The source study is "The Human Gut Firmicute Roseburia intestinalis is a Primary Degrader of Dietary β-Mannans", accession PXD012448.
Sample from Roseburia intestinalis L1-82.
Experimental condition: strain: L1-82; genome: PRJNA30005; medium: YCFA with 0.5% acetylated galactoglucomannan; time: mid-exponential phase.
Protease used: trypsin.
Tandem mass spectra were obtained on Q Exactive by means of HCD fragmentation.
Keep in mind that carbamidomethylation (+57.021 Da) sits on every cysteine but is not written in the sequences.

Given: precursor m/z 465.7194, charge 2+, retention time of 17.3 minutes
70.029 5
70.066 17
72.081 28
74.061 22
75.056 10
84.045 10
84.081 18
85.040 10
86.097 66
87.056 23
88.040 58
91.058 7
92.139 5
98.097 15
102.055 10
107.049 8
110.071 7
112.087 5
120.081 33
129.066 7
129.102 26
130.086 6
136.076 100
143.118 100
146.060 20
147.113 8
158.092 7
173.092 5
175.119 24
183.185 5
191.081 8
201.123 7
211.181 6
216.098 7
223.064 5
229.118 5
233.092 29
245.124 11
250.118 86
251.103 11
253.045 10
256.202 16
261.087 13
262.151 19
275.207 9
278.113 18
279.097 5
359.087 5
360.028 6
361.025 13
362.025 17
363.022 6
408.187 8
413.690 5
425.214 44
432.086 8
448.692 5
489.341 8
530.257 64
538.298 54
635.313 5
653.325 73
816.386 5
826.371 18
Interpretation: NYDIYSR
Confidence in the match: almost certain, 99%
Elemental formula: C41H59N11O14; Calculated mass: 929.4243 Da; Precursor error: -0.1 ppm; Bonds covered: 6 of 6; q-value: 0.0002; From protein: ATP-dependent Clp protease proteolytic subunit (clpP, C7GE01); Position in protein: 17-23; Organism: Roseburia intestinalis
What each peak is:
70.029 5 ?
70.066 17 ?
72.081 28 ?
74.061 22 ?
75.056 10 ?
84.045 10 ?
84.081 18 ?
85.040 10 ?
86.097 66 immonium L/I
87.056 23 a1
88.040 58 immonium D
91.058 7 ?
92.139 5 ?
98.097 15 ?
102.055 10 ?
107.049 8 ?
110.071 7 ?
112.087 5 immonium R-NH3
120.081 33 ?
129.066 7 ?
129.102 26 ?
130.086 6 ?
136.076 100 immonium Y
143.118 100 ?
146.060 20 ?
147.113 8 ?
158.092 7 y1-NH3
173.092 5 ?
175.119 24 y1
183.185 5 ?
191.081 8 ?
201.123 7 internal DI-CO
211.181 6 ?
216.098 7 ?
223.064 5 ?
229.118 5 internal DI
233.092 29 internal YS-H2O
245.124 11 y2-NH3
250.118 86 a2
251.103 11 internal YS
253.045 10 ?
256.202 16 ?
261.087 13 b2-NH3
262.151 19 y2
275.207 9 ?
278.113 18 b2
279.097 5 internal YD
359.087 5 ?
360.028 6 ?
361.025 13 ?
362.025 17 ?
363.022 6 ?
408.187 8 y3-NH3
413.690 5 ?
425.214 44 y3
432.086 8 ?
448.692 5 ?
489.341 8 ?
530.257 64 ?
538.298 54 y4
635.313 5 y5-H2O
653.325 73 y5
816.386 5 y6
826.371 18 ?